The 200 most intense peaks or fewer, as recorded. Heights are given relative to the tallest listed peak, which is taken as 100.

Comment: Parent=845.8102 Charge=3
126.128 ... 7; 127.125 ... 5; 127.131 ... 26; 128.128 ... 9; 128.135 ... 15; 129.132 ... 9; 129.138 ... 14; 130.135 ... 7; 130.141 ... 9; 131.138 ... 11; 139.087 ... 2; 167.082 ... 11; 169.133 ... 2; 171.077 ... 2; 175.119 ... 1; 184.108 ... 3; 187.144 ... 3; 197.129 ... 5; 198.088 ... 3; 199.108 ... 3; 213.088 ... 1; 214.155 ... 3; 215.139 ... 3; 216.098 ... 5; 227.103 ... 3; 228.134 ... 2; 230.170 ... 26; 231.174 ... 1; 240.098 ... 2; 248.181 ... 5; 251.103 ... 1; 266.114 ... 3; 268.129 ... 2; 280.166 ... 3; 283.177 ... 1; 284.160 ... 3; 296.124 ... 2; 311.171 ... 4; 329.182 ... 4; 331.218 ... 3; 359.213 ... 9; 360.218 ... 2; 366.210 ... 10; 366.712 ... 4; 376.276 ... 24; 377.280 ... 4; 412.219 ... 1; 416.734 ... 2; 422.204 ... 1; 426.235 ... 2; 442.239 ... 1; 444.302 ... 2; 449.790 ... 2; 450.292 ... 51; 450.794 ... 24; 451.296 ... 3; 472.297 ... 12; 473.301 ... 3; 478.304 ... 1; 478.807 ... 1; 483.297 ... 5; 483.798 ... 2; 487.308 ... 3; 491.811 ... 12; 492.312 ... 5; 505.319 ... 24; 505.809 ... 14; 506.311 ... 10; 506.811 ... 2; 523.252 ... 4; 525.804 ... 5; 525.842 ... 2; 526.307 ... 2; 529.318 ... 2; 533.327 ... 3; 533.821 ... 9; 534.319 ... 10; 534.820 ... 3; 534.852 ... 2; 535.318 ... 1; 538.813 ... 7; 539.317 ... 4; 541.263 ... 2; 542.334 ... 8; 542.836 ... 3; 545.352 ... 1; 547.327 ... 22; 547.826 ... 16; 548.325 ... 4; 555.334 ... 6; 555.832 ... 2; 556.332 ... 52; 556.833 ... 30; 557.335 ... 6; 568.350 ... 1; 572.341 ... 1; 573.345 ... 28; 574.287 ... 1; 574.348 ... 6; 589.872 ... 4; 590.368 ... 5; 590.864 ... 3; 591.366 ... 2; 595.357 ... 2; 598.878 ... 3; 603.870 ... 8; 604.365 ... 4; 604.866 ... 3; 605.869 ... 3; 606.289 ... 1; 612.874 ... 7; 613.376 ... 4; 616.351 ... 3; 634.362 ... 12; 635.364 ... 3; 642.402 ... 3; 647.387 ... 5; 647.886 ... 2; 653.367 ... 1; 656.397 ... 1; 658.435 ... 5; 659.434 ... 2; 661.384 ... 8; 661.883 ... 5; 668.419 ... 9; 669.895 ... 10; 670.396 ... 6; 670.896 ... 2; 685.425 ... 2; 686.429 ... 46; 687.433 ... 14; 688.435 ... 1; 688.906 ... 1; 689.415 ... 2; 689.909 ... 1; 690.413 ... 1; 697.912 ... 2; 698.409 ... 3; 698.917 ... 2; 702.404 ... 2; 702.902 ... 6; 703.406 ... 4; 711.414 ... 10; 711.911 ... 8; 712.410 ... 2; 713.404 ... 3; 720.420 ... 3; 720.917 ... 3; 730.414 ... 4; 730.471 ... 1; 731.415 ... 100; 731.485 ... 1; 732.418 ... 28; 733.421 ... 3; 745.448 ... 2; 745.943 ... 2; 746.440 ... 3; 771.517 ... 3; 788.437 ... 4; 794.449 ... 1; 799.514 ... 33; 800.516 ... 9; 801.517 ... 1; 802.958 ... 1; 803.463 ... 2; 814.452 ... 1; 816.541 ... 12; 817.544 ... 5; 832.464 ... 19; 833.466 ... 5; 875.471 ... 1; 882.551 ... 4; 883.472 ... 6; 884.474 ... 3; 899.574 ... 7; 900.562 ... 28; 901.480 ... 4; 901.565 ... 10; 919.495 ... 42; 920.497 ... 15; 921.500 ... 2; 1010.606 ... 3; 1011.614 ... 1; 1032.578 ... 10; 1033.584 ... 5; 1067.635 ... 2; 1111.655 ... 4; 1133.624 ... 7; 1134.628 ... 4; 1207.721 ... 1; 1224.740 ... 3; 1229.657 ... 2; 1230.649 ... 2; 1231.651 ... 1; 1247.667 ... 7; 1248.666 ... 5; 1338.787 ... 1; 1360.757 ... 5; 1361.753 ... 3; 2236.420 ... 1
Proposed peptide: (+229.16)-EITLLM(+15.99)QTLNTLSTPEEK(+229.16)
Conf.: 90%
Formula: C105[13C]8H193N23[15N]2O37S; Intensity explained: 54%; Bond coverage: 15 of 17; Organism: Homo sapiens; Neutral mass: 2534.409 Da; Order not shown by the fragments: M6-T8
Explained peaks: y1+ at 376.276, y2+ at 505.319, y3+ at 634.362, y4+ at 731.415, y4++ at 366.210, y5+ at 832.464, y5++ at 416.734, y6+ at 919.495, y7+ at 1032.578, y8+ at 1133.624, y9+ at 1247.667, y10+ at 1360.757, b1+ at 359.213, b2+ at 472.297, b3+ at 573.345, b4+ at 686.429, b5+ at 799.514, y2-H2O+ at 487.308, y3-H2O+ at 616.351, y4-H2O+ at 713.404, y5-H2O+ at 814.452, y6-H2O+ at 901.480, y9-H2O+ at 1229.657, y9-NH3+ at 1230.649, b3-H2O+ at 555.334, b4-H2O+ at 668.419, b6-CH4SO+ at 882.551, b7-CH4SO+ at 1010.606, b8-CH4SO+ at 1111.655, b9-CH4SO+ at 1224.740, b10-CH4SO+ at 1338.787, a1+ at 331.218, a2+ at 444.302, a3+ at 545.352, a4+ at 658.435, a5+ at 771.517, int(IT-CO) at 187.144, int(IT-H2O) at 197.129, int(NT-H2O) at 198.088, int(TP) at 199.108, int(IT) at 215.139, int(NT) at 216.098, int(PE) at 227.103, int(LN) at 228.134, int(TLN-H2O) at 311.171, int(TLN) at 329.182, cleaved tag at 230.170, reporter ion at 126.128, reporter ion at 127.125, reporter ion at 127.131, reporter ion at 128.128, reporter ion at 128.135, reporter ion at 129.132, reporter ion at 129.138, reporter ion at 130.135, reporter ion at 130.141, reporter ion at 131.138, cleaved tag isotope at 231.174, b1+ isotope at 360.218, y4++ isotope at 366.712, y1+ isotope at 377.280, b2+ isotope at 473.301, b3+ isotope at 574.348, y3+ isotope at 635.364, a4+ isotope at 659.434, b4+ isotope at 687.433, b4+ 2nd isotope at 688.435, y4+ isotope at 732.418, y4+ 2nd isotope at 733.421, b5+ isotope at 800.516, b5+ 2nd isotope at 801.517, y5+ isotope at 833.466, y6+ isotope at 920.497, y6+ 2nd isotope at 921.500, b7-CH4SO+ isotope at 1011.614, y7+ isotope at 1033.584, y8+ isotope at 1134.628, y9-NH3+ isotope at 1231.651, y9+ isotope at 1248.666, y10+ isotope at 1361.753

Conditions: Species: Homo sapiens. Conditions of this sample: material: lung tissue; clinical group: never-smoker lung adenocarcinoma without EGFR or ALK alteration; extract: tryptic peptides, high-pH reversed-phase fraction, global proteome; fraction: 9. Proteins were proteolysed with trypsin. MS2 spectra: HCD, acquired on Q Exactive.